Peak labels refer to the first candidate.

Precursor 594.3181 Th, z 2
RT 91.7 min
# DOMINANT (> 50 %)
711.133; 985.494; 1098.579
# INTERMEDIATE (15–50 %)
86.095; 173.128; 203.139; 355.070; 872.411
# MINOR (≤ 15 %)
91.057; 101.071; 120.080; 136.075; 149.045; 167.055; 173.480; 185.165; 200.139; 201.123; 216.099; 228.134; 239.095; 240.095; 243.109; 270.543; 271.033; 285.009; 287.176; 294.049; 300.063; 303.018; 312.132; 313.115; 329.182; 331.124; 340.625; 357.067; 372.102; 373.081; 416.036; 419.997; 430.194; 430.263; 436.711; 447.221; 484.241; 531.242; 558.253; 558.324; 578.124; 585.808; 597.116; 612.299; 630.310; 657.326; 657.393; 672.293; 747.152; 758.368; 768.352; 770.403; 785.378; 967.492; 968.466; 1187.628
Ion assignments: 203.139 is y2; 430.263 is y4; 558.324 is y5; 657.393 is y6; 201.123 is b2; 329.182 is b3; 531.242 is b5; 630.310 is b6; 758.368 is b7; 872.411 is b8; 985.494 is b9; 1098.579 is b10; 612.299 is b6-H2O; 967.492 is b9-H2O; 968.466 is b9-NH3; 173.128 is a2; 585.808 is prec-NH3^2; 1187.628 is prec; 200.139 is internal VQ-CO; 216.099 is internal QS; 228.134 is internal VQ; 243.109 is internal QN; 313.115 is internal QSD-H2O; 331.124 is internal QSD; 430.194 is internal QSDV; 86.095 is immonium L/I; 101.071 is immonium Q
Assignment: SIQSDVQNLLA
ID confidence: 99%
Formula: C50H86N14O19 | Monoisotopic mass: 1186.6194 Da | Mass error: +1.9 ppm | Cleavages seen: 8 of 10 | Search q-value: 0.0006 | Protein: Atypical kinase COQ8B, mitochondrial (COQ8B, Q96D53) | Position in protein: 246-256 | Species: Homo sapiens | Measured neutral mass: 1186.622 Da | Order not shown by the fragments: S1-I2, S4-D5

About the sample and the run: Sample organism: Homo sapiens. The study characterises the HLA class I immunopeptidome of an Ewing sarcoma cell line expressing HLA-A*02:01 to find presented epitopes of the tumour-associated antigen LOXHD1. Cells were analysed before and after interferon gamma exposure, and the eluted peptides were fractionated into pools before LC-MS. The sample: run type: fraction series; strain: SK-N-MC expressing HLA-A*02:01; material: cells; health: Ewing sarcoma; treatment: untreated; extract: HLA class I peptides (bb7.2 immunoprecipitation); fraction: 10. There was no protease digestion in this experiment. MS/MS acquired on Orbitrap Fusion.